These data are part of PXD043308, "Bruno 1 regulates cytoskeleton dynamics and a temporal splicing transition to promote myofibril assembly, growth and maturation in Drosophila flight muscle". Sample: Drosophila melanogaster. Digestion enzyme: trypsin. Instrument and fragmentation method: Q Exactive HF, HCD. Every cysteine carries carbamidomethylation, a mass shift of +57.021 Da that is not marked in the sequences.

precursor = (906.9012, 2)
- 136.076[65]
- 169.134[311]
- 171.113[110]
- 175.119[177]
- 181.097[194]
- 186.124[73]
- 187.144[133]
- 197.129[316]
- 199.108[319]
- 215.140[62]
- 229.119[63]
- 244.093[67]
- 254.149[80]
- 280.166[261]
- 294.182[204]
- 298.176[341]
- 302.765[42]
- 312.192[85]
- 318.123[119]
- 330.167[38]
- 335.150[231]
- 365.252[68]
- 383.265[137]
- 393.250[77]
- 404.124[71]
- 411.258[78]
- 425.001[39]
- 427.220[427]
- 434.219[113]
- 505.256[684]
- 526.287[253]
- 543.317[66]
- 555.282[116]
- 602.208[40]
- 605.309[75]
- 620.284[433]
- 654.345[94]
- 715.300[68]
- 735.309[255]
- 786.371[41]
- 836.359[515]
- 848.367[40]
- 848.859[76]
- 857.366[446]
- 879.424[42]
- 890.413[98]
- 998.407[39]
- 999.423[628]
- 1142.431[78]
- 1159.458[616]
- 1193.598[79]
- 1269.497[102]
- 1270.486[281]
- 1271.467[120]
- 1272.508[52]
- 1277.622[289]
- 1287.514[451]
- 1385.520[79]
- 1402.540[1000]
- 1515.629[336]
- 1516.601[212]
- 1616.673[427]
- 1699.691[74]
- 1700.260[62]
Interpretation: VPTIDQCYTDDAVCR
Probability: 0.99
Competing matches: n/a
Modifications: only the fixed ones
Share of listed intensity explained: 87%
Cleavages seen: 14 of 14
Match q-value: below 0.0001
Precursor neutral mass: 1811.788 Da
Residues the ladder does not order: none
Fragment annotation:
175.119	y1+
335.150	y2+
434.219	y3+
505.256	y4+
620.284	y5+
735.309	y6+
836.359	y7+
999.423	y8+
1159.458	y9+
1287.514	y10+
1402.540	y11+
1515.629	y12+
1616.673	y13+
857.366	y14++
197.129	b2+
298.176	b3+
411.258	b4+
526.287	b5+
654.345	b6+
318.123	y2-NH3+
1142.431	y9-NH3+
1269.497	y10-H2O+
1270.486	y10-NH3+
1385.520	y11-NH3+
848.367	y14-H2O++
848.859	y14-NH3++
280.166	b3-H2O+
393.250	b4-H2O+
169.134	a2+
383.265	a4+
171.113	int AV
181.097	int PT-H2O
187.144	int TI-CO
199.108	int PT
215.140	int TI
229.119	int ID
244.093	int DQ
294.182	int PTI-H2O
312.192	int PTI
330.167	int TID
404.124	int DQC
427.220	int PTID
555.282	int PTIDQ
136.076	imm Y